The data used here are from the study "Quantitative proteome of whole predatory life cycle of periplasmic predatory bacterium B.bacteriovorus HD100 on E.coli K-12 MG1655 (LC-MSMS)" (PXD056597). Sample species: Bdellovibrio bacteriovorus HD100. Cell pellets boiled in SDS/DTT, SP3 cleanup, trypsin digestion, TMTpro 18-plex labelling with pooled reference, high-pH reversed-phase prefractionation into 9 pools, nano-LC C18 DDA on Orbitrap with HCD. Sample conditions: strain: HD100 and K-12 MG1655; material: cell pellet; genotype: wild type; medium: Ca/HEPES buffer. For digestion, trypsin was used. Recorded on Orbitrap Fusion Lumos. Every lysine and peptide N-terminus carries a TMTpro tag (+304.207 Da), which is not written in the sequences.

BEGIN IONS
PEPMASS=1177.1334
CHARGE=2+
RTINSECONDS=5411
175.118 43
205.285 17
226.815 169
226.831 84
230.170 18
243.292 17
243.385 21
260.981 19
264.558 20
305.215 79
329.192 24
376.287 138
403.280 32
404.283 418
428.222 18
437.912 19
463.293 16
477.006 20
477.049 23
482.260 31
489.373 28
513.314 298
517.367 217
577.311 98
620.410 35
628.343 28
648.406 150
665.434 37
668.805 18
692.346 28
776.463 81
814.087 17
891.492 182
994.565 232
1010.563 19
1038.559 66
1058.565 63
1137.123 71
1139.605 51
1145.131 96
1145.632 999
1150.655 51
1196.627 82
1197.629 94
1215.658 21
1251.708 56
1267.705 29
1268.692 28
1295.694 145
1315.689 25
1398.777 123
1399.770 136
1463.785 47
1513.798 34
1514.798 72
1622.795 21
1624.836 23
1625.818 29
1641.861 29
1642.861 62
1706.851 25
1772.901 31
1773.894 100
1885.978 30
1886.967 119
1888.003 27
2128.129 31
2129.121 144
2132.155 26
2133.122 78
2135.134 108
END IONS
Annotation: 175.118: y1 | 577.311: y5 | 1058.565: y10 | 1315.689: y13 | 404.283: b1 | 517.367: b2 | 648.406: b3 | 776.463: b4 | 891.492: b5 | 1038.559: b6 | 1139.605: b7 | 1196.627: b8 | 1295.694: b9 | 1463.785: b11 | 329.192: y3-CH4SO | 513.314: y5-CH4SO | 628.343: y6-CH4SO | 994.565: y10-CH4SO | 1150.655: y12-CH4SO | 1197.629: y12-NH3 | 1251.708: y13-CH4SO | 1398.777: y14-CH4SO | 1513.798: y15-CH4SO | 1641.861: y16-CH4SO | 1772.901: y17-CH4SO | 1885.978: y18-CH4SO | 376.287: a1 | 489.373: a2 | 620.410: a3 | 1010.563: a6 | 1267.705: a9 | 1145.131: p-CH4SO 2+ | 482.260: PAVVD internal | 305.215: intact tag | 1399.770: y14-CH4SO M+1
Candidate peptides:
1. VLMQDFTGVPAVVDLAAM[+15.9949]R | 99%
Error: +0.7 ppm; Explained intensity: 56%; Bond coverage: 12 of 18; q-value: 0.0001; Taxon: Bdellovibrio bacteriovorus; Measured neutral mass: 2352.252 Da